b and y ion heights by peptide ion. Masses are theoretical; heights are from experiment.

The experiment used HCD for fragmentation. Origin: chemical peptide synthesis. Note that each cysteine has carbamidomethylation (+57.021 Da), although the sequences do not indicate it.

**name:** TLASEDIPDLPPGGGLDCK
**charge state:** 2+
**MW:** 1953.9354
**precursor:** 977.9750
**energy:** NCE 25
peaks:
215.1390, 0.04 <b2>
286.1761, 0.05 <b3>
307.1435, 0.03 <y2>
373.2082, 0.02 <b4>
422.1704, 0.02 <y3>
502.2508, 0.02 <b5>
613.2977, 0.03 <y12^2>
617.2777, 0.22 <b6>
649.2974, 0.03 <y6>
706.3188, 0.03 <y7>
730.3618, 0.19 <b7>
803.3716, 0.07 <y8>
900.4244, 0.76 <y9>
942.4415, 0.06 <b9>
1013.5084, 0.11 <y10>
1055.5255, 0.15 <b10>
1128.5354, 0.02 <y11>
1225.5881, 1.00 <y12>
1338.6722, 0.05 <y13>
1453.6991, 0.04 <y14>
1582.7417, 0.02 <y15>
1669.7738, 0.02 <y16>

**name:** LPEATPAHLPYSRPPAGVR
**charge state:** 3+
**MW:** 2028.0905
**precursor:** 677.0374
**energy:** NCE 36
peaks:
175.1190, 0.10 <y1>
211.1441, 0.08 <b2>
340.1867, 0.07 <b3>
411.2238, 0.03 <b4>
512.2715, 0.02 <b5>
550.3040, 0.22 <y10^2>
596.3515, 0.13 <y6>
606.8460, 0.12 <y11^2>
675.3755, 0.13 <y12^2>
710.8940, 0.09 <y13^2>
759.4204, 1.00 <y14^2>
809.9443, 0.16 <y15^2>
817.4203, 0.02 <b8>
845.4628, 0.31 <y16^2>
909.9841, 0.26 <y17^2>
958.5105, 0.08 <y18^2>
1099.6007, 0.07 <y10>
1212.6848, 0.01 <y11>

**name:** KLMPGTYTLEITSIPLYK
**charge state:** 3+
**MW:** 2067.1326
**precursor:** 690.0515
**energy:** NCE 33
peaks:
147.1128, 0.05 <y1>
242.1863, 0.01 <b2>
310.1761, 0.22 <y2>
373.2268, 0.19 <b3>
423.2602, 0.03 <y3>
446.7335, 0.04 <b8^2>
520.3130, 1.00 <y4>
527.3010, 0.02 <b5>
567.7968, 0.03 <b10^2>
624.3389, 0.02 <b11^2>
628.3487, 0.09 <b6>
633.3970, 0.12 <y5>
674.8627, 0.02 <b12^2>
720.4291, 0.29 <y6>
791.4120, 0.11 <b7>
821.4767, 0.51 <y7>
848.4638, 0.03 <y15^2>
892.4597, 0.24 <b8>
934.5608, 0.24 <y8>
1005.5438, 0.16 <b9>
1063.6034, 0.12 <y9>
1134.5863, 0.29 <b10>
1176.6875, 0.02 <y10>
1247.6704, 0.02 <b11>

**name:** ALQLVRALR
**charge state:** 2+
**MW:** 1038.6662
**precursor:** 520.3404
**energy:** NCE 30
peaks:
175.1190, 1.00 <y1>
185.1284, 0.30 <b2>
288.2030, 0.04 <y2>
313.1870, 0.44 <b3>
341.2239, 0.04 <b6^2>
359.2401, 0.20 <y3>
364.2505, 0.13 <y6^2>
426.2711, 0.11 <b4>
428.2798, 0.27 <y7^2>
484.8218, 0.16 <y8^2>
515.3412, 0.04 <y4>
614.4097, 0.04 <y5>
681.4406, 0.14 <b6>
727.4937, 0.05 <y6>
752.4777, 0.13 <b7>
855.5523, 0.09 <y7>
865.5618, 0.70 <b8>

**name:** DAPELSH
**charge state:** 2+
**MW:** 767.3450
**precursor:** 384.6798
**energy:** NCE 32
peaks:
156.0768, 0.73 <y1>
187.0713, 0.14 <b2>
243.1088, 0.58 <y2>
291.6477, 1.00 <y5^2>
356.1928, 0.35 <y3>
485.2354, 0.41 <y4>
582.2882, 0.29 <y5>

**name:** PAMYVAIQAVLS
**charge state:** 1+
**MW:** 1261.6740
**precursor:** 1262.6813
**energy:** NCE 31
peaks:
169.0972, 0.19 <b2>
300.1376, 0.35 <b3>
463.2010, 0.56 <b4>
562.2694, 0.56 <b5>
633.3065, 1.00 <b6>
746.3906, 0.34 <b7>
874.4492, 0.21 <b8>
945.4863, 0.37 <b9>
1044.5547, 0.10 <b10>

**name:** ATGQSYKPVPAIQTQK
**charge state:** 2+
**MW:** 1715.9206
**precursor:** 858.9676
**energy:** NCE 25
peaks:
147.1128, 0.06 <y1>
173.0921, 0.04 <b2>
230.1135, 0.04 <b3>
275.1714, 0.09 <y2>
358.1721, 0.11 <b4>
376.2191, 0.19 <y3>
445.2041, 0.07 <b5>
504.2776, 0.19 <y4>
550.7904, 0.04 <b11^2>
607.3324, 0.03 <b12^2>
608.2675, 0.19 <b6>
617.3617, 0.05 <y5>
671.3617, 0.06 <b13^2>
680.3852, 0.05 <y12^2>
721.8856, 0.02 <b14^2>
736.3624, 0.18 <b7>
744.4145, 0.06 <y13^2>
772.9252, 0.16 <y14^2>
785.4516, 0.50 <y7>
785.9149, 0.02 <b15^2>
823.4490, 0.05 <y15^2>
833.4152, 0.02 <b8>
932.4836, 0.43 <b9>
981.5728, 1.00 <y9>
1100.5735, 0.08 <b11>
1109.6677, 0.20 <y10>
1213.6576, 0.17 <b12>
1272.7311, 0.10 <y11>
1341.7162, 0.14 <b13>
1359.7631, 0.08 <y12>
1442.7638, 0.08 <b14>
1570.8224, 0.05 <b15>

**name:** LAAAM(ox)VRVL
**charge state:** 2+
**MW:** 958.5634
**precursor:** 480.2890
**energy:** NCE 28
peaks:
132.1019, 0.03 <y1>
185.1284, 0.53 <b2>
231.1703, 0.03 <y2>
256.1656, 0.14 <b3>
317.1913, 0.07 <y5^2>
327.2027, 0.03 <b4>
352.7098, 0.11 <y6^2>
365.2074, 0.02 <b7^2>
387.2714, 0.09 <y3>
388.2284, 0.13 <y7^2>
414.7416, 0.02 <b8^2>
423.7469, 0.07 <y8^2>
474.2381, 0.02 <b5>
486.3398, 0.20 <y4>
573.3065, 0.01 <b6>
633.3752, 0.33 <y5>
704.4124, 0.42 <y6>
729.4076, 0.03 <b7>
775.4495, 1.00 <y7>
828.4760, 0.02 <b8>
846.4866, 0.44 <y8>

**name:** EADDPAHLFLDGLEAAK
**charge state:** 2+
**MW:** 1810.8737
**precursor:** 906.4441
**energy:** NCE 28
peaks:
147.1128, 0.13 <y1>
201.0870, 0.03 <b2>
218.1499, 0.14 <y2>
289.1870, 0.19 <y3>
418.2296, 0.10 <y4>
431.1409, 0.07 <b4>
528.1936, 0.03 <b5>
531.3137, 0.01 <y5>
588.3351, 0.33 <y6>
599.2308, 0.06 <b6>
607.3324, 0.17 <y11^2>
641.2910, 0.05 <b12^2>
642.8510, 0.02 <y12^2>
691.3774, 1.00 <y13^2>
697.8329, 0.04 <b13^2>
703.3621, 0.11 <y7>
736.2897, 0.21 <b7>
748.8908, 0.30 <y14^2>
762.3542, 0.09 <b14^2>
797.8728, 0.05 <b15^2>
806.4043, 0.11 <y15^2>
816.4462, 0.12 <y8>
833.3914, 0.02 <b16^2>
841.9229, 0.09 <y16^2>
849.3737, 0.22 <b8>
963.5146, 0.35 <y9>
996.4421, 0.09 <b9>
1076.5986, 0.25 <y10>
1109.5262, 0.06 <b10>
1213.6576, 0.15 <y11>
1224.5531, 0.15 <b11>
1281.5746, 0.05 <b12>
1284.6947, 0.03 <y12>
1381.7474, 0.08 <y13>
1394.6587, 0.03 <b13>
1523.7013, 0.04 <b14>
1594.7384, 0.02 <b15>
1665.7755, 0.01 <b16>

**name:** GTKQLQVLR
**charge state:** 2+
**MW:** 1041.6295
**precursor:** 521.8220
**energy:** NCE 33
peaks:
159.0764, 0.06 <b2>
175.1190, 0.32 <y1>
287.1714, 0.08 <b3>
288.2030, 0.14 <y2>
387.2714, 0.17 <y3>
415.2299, 0.22 <b4>
442.7874, 0.56 <y7^2>
493.3113, 0.08 <y8^2>
515.3300, 0.45 <y4>
528.3140, 0.06 <b5>
628.4141, 0.91 <y5>
656.3726, 0.02 <b6>
755.4410, 0.03 <b7>
756.4727, 1.00 <y6>
884.5676, 0.16 <y7>

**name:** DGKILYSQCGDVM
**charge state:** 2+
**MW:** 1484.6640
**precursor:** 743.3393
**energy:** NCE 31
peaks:
150.0583, 0.69 <y1>
249.1267, 0.61 <y2>
301.1506, 0.37 <b3>
414.2347, 0.83 <b4>
527.3188, 1.00 <b5>
581.2058, 0.14 <y5>
690.3821, 0.95 <b6>
777.4141, 0.18 <b7>
796.2964, 0.14 <y7>
905.4727, 0.32 <b8>
1122.5248, 0.08 <b10>
1237.5518, 0.96 <b11>
1336.6201, 0.12 <b12>